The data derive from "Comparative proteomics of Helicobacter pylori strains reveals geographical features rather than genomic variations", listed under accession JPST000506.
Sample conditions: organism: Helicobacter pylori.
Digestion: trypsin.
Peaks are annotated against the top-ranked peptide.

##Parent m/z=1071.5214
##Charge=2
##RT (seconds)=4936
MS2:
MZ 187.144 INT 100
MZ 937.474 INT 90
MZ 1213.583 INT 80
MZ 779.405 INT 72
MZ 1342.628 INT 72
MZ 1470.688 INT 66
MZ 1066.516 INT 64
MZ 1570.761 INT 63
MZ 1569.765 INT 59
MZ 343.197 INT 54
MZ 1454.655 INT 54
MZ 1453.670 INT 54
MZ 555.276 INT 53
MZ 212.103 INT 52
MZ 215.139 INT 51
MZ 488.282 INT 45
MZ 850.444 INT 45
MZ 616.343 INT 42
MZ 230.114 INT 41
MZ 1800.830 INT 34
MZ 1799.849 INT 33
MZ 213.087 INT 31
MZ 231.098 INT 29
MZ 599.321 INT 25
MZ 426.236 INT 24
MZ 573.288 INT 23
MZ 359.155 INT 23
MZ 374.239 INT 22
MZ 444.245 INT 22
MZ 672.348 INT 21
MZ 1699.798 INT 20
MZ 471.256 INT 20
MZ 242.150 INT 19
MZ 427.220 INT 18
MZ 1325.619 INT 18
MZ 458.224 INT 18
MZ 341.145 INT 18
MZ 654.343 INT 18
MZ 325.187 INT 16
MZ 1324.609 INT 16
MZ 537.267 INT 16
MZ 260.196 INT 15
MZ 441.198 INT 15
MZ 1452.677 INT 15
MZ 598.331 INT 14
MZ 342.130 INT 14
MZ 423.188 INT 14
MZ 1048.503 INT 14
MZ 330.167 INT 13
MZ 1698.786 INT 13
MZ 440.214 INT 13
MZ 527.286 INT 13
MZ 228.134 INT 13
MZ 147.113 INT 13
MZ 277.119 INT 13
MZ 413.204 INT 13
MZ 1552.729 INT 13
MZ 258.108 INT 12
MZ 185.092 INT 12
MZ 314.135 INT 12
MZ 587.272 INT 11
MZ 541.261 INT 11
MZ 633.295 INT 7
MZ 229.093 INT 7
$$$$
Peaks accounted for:
147.113: y1
260.196: y2
374.239: y3
488.282: y4
616.343: y5
779.405: y6
850.444: y7
937.474: y8
1066.516: y9
1213.583: y10
1342.628: y11
1470.688: y12
1569.765: y13
1698.786: y14
1799.849: y15
215.139: b2
343.197: b3
444.245: b4
573.288: b5
471.256: y4-NH3
599.321: y5-NH3
1048.503: y9-H2O
1324.609: y11-H2O
1452.677: y12-H2O
1453.670: y12-NH3
1552.729: y13-NH3
325.187: b3-H2O
426.236: b4-H2O
427.220: b4-NH3
555.276: b5-H2O
654.343: b6-H2O
187.144: a2
212.103: int. QT-H2O
213.087: int. TE-H2O
228.134: int. VQ
229.093: int. NN
230.114: int. QT
231.098: int. TE
242.150: int. LQ
258.108: int. QE
277.119: int. EF
330.167: int. TEV
341.145: int. QTE-H2O
359.155: int. QTE
458.224: int. QTEV
1325.619: y11-H2O M+1
1454.655: y12-NH3 M+1
1570.761: y13 M+1
1699.798: y14 M+1
1800.830: y15 M+1
Call: TLQTEVQEFESAYQNNLK
Est. probability: 0.99
Precursor error: +0.3 ppm; Bond coverage: 16 of 17; Precursor neutral mass: 2141.028 Da; Stretches of unproven order: T1-L2